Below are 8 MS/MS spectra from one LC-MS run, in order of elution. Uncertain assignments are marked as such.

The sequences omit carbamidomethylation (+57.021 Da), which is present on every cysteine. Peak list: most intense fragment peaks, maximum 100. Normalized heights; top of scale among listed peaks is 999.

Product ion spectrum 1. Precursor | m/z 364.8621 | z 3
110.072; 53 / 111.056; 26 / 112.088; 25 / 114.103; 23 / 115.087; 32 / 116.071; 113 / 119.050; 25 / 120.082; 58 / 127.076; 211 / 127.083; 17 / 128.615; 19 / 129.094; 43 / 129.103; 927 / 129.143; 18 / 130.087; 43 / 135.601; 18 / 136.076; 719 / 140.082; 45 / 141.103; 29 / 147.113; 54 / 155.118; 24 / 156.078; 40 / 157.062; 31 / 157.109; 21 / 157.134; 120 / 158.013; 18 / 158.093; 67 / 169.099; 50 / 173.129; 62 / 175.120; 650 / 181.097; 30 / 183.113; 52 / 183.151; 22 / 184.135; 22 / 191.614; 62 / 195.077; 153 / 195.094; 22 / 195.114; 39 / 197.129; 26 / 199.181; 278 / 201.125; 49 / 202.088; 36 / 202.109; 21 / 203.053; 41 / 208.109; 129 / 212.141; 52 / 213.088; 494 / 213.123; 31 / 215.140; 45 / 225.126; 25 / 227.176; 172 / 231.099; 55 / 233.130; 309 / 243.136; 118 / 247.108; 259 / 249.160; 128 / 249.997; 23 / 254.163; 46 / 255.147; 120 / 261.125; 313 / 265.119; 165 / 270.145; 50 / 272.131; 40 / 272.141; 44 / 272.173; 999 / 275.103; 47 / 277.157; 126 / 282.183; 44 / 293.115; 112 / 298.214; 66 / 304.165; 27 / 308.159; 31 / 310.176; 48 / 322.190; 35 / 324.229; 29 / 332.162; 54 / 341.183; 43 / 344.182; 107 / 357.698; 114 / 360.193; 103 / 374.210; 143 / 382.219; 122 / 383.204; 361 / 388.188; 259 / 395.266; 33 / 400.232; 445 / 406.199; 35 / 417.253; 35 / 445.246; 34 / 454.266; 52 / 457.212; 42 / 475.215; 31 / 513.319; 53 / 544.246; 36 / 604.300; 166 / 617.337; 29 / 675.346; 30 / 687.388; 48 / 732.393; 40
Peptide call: EYLSSLQPR - 99%
Formula: C48H77N13O16
Fragment assignments: Imm-R-NH3 = 112.088, Imm-Y = 136.076, y1-H2O = 157.109, y1-NH3 = 158.093, y1 = 175.120, y2-H2O = 254.163, y2-NH3 = 255.147, a2 = 265.119, y2 = 272.173, b2-H2O = 275.103, b2 = 293.115, y3-H2O = 382.219, y3-NH3 = 383.204, b3-H2O = 388.188, y3 = 400.232, b3 = 406.199, y4 = 513.319, y6 = 687.388

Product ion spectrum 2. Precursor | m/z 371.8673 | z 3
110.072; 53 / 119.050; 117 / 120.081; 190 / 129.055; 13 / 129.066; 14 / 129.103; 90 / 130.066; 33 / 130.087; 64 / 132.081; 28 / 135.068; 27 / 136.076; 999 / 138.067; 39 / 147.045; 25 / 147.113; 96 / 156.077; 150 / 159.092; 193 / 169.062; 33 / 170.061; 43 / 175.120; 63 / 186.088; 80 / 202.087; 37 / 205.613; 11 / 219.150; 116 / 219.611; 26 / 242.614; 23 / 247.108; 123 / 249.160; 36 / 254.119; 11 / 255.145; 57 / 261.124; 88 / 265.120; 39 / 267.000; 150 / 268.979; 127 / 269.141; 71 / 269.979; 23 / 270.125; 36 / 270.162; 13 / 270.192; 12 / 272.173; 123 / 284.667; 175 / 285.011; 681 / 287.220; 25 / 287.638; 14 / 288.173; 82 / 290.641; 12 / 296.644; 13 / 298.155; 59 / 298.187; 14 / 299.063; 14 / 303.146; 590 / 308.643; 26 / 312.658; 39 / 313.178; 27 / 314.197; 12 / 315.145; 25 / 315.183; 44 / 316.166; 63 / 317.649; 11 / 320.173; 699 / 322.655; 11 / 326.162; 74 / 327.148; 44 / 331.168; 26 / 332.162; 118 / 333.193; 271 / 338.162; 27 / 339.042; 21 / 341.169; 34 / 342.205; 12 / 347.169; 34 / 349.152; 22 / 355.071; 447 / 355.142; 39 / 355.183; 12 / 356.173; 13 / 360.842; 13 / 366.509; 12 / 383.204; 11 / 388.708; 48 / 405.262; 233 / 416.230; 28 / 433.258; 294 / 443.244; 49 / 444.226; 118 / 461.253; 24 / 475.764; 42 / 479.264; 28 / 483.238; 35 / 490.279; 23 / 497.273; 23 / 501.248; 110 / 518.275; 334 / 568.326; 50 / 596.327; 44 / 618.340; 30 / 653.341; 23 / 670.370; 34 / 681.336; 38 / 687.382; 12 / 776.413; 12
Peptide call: YRLYGQWK - 99%
Formula: C54H76N14O12
Fragment assignments: y1-H2O = 129.103, y1-NH3 = 130.087, Imm-Y = 136.076, y1 = 147.113, Imm-W = 159.092, int GQ = 186.088, int RL = 270.192, b2-NH3 = 303.146, int QW = 315.145, y2-H2O = 315.183, y2-NH3 = 316.166, b2 = 320.173, y2 = 333.193, y5++ = 341.169, int YGQ = 349.152, a3 = 405.262, b3-NH3 = 416.230, b3 = 433.258, y3-H2O = 443.244, y3-NH3 = 444.226, y3 = 461.253, y7++ = 475.764, int RLYG = 490.279, y4-NH3 = 501.248, y4 = 518.275, a4 = 568.326, b4 = 596.327, b5 = 653.341, y5 = 681.336

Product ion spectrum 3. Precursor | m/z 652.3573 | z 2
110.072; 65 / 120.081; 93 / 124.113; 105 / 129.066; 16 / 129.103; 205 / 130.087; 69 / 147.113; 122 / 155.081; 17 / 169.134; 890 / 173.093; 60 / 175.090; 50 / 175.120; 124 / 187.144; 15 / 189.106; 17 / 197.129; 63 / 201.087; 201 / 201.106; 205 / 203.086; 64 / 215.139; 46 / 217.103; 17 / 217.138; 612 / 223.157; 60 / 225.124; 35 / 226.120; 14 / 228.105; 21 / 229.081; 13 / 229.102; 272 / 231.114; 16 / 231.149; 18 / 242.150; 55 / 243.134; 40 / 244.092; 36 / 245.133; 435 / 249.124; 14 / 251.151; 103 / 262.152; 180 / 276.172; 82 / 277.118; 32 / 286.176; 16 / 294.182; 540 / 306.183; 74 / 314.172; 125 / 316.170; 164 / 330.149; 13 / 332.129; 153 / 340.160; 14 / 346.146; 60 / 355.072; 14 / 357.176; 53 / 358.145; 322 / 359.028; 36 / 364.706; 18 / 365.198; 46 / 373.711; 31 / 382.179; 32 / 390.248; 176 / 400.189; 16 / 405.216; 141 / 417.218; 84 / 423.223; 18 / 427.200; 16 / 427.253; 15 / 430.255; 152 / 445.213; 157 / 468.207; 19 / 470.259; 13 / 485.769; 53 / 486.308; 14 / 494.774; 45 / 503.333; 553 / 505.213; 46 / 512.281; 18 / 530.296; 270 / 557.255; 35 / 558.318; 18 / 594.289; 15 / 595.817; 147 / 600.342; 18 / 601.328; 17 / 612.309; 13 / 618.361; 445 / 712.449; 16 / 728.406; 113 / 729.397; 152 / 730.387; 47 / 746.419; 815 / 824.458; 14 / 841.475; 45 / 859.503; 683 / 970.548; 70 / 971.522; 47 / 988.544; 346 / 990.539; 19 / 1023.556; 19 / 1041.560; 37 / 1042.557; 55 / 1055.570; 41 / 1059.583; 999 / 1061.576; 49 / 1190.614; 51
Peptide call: LMAEIQDLKSR - 99%
Formula: C55H98N16O18S
Fragment assignments: int AE-CO = 173.093, int MA-CO = 175.090, y1 = 175.120, int AE = 201.087, int MA = 203.086, int EI-CO = 215.139, a2 = 217.138, int EI-H2O = 225.124, int IQ = 242.150, int EI = 243.134, int QD = 244.092, b2 = 245.133, y2 = 262.152, int AEI = 314.172, b3 = 316.170, int MAE = 332.129, int IQD = 357.176, y6-H2O++ = 364.706, y6-NH3++ = 365.198, y6++ = 373.711, y3 = 390.248, a4 = 417.218, b4-H2O = 427.200, y7++ = 430.255, b4 = 445.213, int IQDL = 470.259, y8-H2O++ = 485.769, y4-NH3 = 486.308, y8++ = 494.774, y4 = 503.333, y9++ = 530.296, y10++ = 595.817, y5-NH3 = 601.328, y5 = 618.361, y6-H2O = 728.406, y6-NH3 = 729.397, y6 = 746.419, y7 = 859.503, y8-NH3 = 971.522, y8 = 988.544, b9 = 1042.557, y9 = 1059.583, y10 = 1190.614

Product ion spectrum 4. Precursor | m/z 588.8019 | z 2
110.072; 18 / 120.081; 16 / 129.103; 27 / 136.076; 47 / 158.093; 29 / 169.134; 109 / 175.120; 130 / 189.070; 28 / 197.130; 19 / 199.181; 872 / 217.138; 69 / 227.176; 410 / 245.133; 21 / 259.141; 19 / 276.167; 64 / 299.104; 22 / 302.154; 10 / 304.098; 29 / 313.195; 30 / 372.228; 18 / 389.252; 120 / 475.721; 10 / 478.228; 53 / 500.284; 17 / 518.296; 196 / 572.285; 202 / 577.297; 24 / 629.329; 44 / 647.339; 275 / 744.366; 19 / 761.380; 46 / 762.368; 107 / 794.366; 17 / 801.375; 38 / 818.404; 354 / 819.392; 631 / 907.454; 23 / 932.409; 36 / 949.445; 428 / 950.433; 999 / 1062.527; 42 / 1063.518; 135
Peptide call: ILMGN(deam)EELTR - 99%
Formula: C49H85N13O18S
Fragment assignments: y1-NH3 = 158.093, y1 = 175.120, int MG = 189.070, a2 = 199.181, int LM-CO = 217.138, b2 = 227.176, int LM = 245.133, y2-NH3 = 259.141, y2 = 276.167, int LMG = 302.154, int MGN(deam) = 304.098, y3-NH3 = 372.228, y3 = 389.252, y8++ = 475.721, y4-H2O = 500.284, y4 = 518.296, y5-H2O = 629.329, y5 = 647.339, y6 = 762.368, y7-H2O = 801.375, y7 = 819.392, y8-H2O = 932.409, y8 = 950.433, y9 = 1063.518

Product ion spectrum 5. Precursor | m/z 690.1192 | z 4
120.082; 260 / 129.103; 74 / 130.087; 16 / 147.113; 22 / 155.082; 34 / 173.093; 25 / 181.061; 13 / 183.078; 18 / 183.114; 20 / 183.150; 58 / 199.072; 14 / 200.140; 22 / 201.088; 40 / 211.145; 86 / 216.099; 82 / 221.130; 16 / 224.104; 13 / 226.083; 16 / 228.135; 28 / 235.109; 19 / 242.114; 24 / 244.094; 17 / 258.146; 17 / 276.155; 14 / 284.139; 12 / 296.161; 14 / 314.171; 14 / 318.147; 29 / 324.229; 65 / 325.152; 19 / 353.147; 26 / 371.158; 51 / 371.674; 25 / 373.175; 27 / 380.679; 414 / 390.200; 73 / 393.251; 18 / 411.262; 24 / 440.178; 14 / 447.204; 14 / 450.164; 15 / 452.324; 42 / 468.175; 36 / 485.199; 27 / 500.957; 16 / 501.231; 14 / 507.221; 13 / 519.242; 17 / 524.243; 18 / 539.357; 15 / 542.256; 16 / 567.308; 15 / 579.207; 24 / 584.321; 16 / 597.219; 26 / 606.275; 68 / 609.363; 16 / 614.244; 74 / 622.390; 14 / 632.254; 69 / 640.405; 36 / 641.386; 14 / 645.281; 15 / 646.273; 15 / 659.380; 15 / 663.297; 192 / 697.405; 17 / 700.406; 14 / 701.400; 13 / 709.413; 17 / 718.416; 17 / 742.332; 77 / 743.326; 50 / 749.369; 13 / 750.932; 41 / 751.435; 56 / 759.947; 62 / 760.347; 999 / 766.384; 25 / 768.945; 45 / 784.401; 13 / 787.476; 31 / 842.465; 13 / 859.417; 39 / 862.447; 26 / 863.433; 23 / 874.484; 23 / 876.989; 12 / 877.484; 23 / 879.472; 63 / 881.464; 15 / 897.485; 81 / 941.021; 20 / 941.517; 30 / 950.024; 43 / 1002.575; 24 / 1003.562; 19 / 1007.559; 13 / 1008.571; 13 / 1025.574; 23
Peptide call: EALNNKNIKPLLSTFSQVPGSENEK - 99%
Formula: C120H197N33O41
Fragment assignments: Imm-F = 120.082, y1-H2O = 129.103, y1-NH3 = 130.087, y1 = 147.113, int PG = 155.082, a2 = 173.093, b2-H2O = 183.078, int PL-CO = 183.150, int LN-CO = 200.140, b2 = 201.088, int PL = 211.145, int SQ = 216.099, int PGS-H2O = 224.104, int EN-H2O = 226.083, int LN = 228.135, int FS = 235.109, int PGS = 242.114, int EN = 244.094, y2-H2O = 258.146, y2 = 276.155, b3-H2O = 296.161, b3 = 314.171, int PLL = 324.229, int PGSE = 371.158, y7-H2O++ = 371.674, y3-NH3 = 373.175, y7++ = 380.679, y3 = 390.200, int PLLS = 411.262, int IKPL = 452.324, int PGSEN = 485.199, y4-H2O = 501.231, y4 = 519.242, b5-H2O = 524.243, b5 = 542.256, y5 = 606.275, b11-H2O++ = 609.363, int PGSENE = 614.244, y6-H2O = 645.281, y6-NH3 = 646.273, int PLLSTF = 659.380, y6 = 663.297, b13-H2O++ = 709.413, b13++ = 718.416, y7-H2O = 742.332, y7-NH3 = 743.326, b14-H2O++ = 759.947, y7 = 760.347, b7-H2O = 766.384, b14++ = 768.945, b7 = 784.401, b15++ = 842.465, y8 = 859.417, b16-H2O++ = 876.989, b16-NH3++ = 877.484, b8-H2O = 879.472, b8 = 897.485, b17-H2O++ = 941.021, b17-NH3++ = 941.517, b17++ = 950.024, b9-H2O = 1007.559, b9-H2O isotope = 1008.571, b9 = 1025.574

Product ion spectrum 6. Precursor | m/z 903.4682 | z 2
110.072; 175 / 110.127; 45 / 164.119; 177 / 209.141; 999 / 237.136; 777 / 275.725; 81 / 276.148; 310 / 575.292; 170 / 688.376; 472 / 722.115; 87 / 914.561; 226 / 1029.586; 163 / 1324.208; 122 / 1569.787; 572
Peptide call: HVTFYQ(deam)DLILSAGQGR - 85%
Formula: C81H124N22O25
Fragment assignments: Imm-H = 110.072, a2 = 209.141, b2 = 237.136, y6 = 575.292, y7 = 688.376, y10 = 1029.586, y14 = 1569.787

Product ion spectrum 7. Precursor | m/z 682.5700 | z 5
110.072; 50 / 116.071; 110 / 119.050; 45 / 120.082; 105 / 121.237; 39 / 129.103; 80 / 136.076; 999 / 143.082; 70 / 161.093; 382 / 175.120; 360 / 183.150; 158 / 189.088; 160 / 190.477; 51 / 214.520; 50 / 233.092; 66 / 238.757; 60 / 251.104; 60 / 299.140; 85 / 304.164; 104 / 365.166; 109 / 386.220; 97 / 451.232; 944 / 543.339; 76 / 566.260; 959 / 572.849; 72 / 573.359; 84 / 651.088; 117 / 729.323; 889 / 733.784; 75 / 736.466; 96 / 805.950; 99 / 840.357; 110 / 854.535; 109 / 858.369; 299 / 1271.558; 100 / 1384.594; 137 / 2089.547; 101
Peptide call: TSPLNFKKRLFLLTVHKLSYYEYDFER at M+1 - 70%; alternatively TSPLN(deam)FKKRLFLLTVHKLSYYEYDFER - 20%
The extra dalton could be deamidation or an isotope peak.
Fragment assignments for the leading candidate: Imm-H = 110.072, Imm-F = 120.082, Imm-Y = 136.076, a2 = 161.093, y1 = 175.120, b2 = 189.088, int SY-H2O = 233.092, int SY = 251.104, y2 = 304.164, y5++ = 365.166, y3 = 451.232, y4 = 566.260, y5 = 729.323, y6-H2O = 840.357, y6 = 858.369

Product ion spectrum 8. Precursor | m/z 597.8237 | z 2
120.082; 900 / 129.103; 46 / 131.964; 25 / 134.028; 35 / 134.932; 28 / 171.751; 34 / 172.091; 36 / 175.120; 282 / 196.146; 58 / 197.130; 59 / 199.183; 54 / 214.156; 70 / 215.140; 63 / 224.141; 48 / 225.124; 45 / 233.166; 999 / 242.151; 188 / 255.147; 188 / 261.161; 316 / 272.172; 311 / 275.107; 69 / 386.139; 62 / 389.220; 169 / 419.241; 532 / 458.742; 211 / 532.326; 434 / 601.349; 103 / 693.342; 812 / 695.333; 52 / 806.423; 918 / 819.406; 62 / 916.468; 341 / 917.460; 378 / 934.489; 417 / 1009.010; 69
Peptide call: FLQ(deam)LCIFPR - 99%
Formula: C57H87N13O13S
Fragment assignments: Imm-F = 120.082, y1 = 175.120, a2 = 233.166, y2-NH3 = 255.147, b2 = 261.161, y2 = 272.172, y3 = 419.241, y4 = 532.326, y7-NH3 = 917.460, y7 = 934.489

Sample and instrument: Derived from Homo sapiens. Proteolysis was carried out with trypsin. The data were collected using HCD fragmentation.